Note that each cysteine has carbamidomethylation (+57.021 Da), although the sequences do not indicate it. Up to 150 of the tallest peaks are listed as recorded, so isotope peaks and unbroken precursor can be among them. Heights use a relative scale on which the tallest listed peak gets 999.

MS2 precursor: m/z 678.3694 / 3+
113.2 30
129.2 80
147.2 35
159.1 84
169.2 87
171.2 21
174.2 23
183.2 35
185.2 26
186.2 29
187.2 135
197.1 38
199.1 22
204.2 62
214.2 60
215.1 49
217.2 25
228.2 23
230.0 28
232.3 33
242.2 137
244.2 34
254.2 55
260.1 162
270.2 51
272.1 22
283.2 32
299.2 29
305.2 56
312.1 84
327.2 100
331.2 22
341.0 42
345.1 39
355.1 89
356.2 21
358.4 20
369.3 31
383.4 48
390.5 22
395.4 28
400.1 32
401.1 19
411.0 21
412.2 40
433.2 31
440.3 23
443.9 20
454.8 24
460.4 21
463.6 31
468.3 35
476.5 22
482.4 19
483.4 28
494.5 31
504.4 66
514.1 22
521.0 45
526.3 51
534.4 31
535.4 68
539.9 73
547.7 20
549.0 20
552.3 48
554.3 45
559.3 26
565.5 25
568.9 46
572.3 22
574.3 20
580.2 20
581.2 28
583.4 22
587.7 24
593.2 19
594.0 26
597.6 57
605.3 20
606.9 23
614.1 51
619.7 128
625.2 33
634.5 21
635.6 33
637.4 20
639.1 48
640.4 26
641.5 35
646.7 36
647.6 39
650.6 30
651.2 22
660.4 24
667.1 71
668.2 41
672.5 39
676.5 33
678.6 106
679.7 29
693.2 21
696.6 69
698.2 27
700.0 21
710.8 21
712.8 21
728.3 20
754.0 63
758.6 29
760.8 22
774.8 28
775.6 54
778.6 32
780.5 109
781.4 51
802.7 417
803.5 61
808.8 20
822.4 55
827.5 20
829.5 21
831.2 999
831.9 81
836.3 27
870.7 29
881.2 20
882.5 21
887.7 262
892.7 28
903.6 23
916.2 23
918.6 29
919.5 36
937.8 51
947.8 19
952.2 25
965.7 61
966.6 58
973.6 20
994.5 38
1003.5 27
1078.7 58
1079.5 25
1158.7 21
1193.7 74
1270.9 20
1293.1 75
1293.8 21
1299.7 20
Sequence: TGTIGPDVVDIGKLYAQTGK
ID confidence: 0.99
Modifications: none
Elemental formula: C90H149N23O30
Backbone bonds with an ion: 12 of 19
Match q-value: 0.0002
Protein: Citrate synthase (gltA, A0A1S1NWJ6)
Residues: 21-40
Species: Methylorubrum extorquens
What each peak is:
| m/z | ion |
|---|---|
| 831.2 | y16²⁺ |
| 802.7 | y15²⁺ |
| 887.7 | y17²⁺ |
| 260.1 | b3 |
| 242.2 | b3-H2O |
| 187.2 | y2-NH3 or b4²⁺ |
| 780.5 | y7 |
| 355.1 | b4-H2O |
| 159.1 | b2 |
| 129.2 | y1-H2O |
| 1193.7 | y11 |
| 204.2 | y2 |
| 965.7 | y9 |
| 1078.7 | y10 |
| 305.2 | y3 |
| 781.4 | y7+i |
| 147.2 | y1 |
| 433.2 | y4 |
| 1079.5 | y10+i |
| 356.2 | b4-H2O+i |

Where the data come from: The sample is from Methylorubrum extorquens PA1. The sample: strain: PA1; material: bacterial cells. The proteins had been digested by trypsin. These are HCD spectra acquired on Orbitrap Fusion. Fragments were measured at unit resolution, so match them within 0.5 m/z.